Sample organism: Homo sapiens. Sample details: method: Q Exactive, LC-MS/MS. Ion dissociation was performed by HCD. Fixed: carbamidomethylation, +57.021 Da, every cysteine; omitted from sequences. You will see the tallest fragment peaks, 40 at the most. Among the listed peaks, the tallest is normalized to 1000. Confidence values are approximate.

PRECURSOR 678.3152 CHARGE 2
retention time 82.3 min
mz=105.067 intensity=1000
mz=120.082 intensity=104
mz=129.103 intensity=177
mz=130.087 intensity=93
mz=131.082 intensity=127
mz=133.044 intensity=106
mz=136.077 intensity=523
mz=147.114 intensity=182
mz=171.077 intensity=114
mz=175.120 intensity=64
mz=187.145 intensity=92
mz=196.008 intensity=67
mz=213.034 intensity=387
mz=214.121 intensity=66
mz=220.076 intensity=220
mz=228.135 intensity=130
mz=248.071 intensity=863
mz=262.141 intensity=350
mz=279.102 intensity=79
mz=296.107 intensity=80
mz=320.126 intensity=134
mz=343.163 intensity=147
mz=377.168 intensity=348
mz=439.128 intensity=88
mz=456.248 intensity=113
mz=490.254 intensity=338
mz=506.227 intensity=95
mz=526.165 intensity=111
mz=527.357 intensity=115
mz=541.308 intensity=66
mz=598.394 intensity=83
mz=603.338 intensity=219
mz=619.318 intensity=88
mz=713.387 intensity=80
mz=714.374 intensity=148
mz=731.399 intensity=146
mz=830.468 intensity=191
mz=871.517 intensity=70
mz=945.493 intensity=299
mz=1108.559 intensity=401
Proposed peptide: SCYDVQIIDDK (confidence 0.99)
Mods: only the fixed ones
Molecular formula: C57H90N14O22S
Matched intensity: 67%
Bond coverage: 9 of 10
Protein match: Acyl-coenzyme A synthetase ACSM2A, mitochondrial (ACSM2A, Q08AH3)
Precursor neutral mass: 1354.616 Da
Residues whose order the peaks leave open: S1-C2
Annotation:
y1 147.114
y2 262.141
y3 377.168
y4 490.254
y5 603.338
y6 731.399
y7 830.468
y8 945.493
y9 1108.559
b2 248.071
b4 526.165
y1-18 129.103
y1-17 130.087
y6-18 713.387
y6-17 714.374
a2 220.076
internal VQ 228.135
internal YD 279.102
internal DVQ 343.163
internal CYD 439.128
internal DVQI 456.248
internal YDVQ 506.227
C(cam) immonium 133.044
Y immonium 136.077